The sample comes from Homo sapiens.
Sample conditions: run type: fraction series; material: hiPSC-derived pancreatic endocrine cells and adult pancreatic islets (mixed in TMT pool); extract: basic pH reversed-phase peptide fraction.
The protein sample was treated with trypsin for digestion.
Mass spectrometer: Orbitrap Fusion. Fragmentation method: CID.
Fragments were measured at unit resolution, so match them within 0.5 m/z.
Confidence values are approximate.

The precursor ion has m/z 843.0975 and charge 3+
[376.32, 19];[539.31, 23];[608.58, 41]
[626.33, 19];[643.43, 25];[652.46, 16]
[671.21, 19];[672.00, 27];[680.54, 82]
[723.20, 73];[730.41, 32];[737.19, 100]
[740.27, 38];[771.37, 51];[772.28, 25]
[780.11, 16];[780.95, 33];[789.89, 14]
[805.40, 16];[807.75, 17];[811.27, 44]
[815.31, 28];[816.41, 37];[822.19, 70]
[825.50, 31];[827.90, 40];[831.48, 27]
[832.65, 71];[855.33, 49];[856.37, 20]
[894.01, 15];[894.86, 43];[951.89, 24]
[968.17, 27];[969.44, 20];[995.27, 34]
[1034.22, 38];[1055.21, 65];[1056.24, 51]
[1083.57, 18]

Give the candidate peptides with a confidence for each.
[TMT6plex]-IIHGSESM[Oxidation]DSGISLDNSYK[TMT6plex]
Confidence: secure
Other possibilities: none in contention

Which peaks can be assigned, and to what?
y2+ (539.31), b9++ (608.58), y3+ (626.33), b11-H2O++ (671.21), b11++ (680.54), b5+ (737.19), y4+ (740.27), b13++ (780.11), b14-H2O++ (827.90), y13++ (831.48), y5+ (855.33), y5+ isotope (856.37), b15++ (894.86), b16++ (951.89), y6+ or y16++ (968.17), b17++ (995.27), y7+ (1055.21), y7+ isotope (1056.24)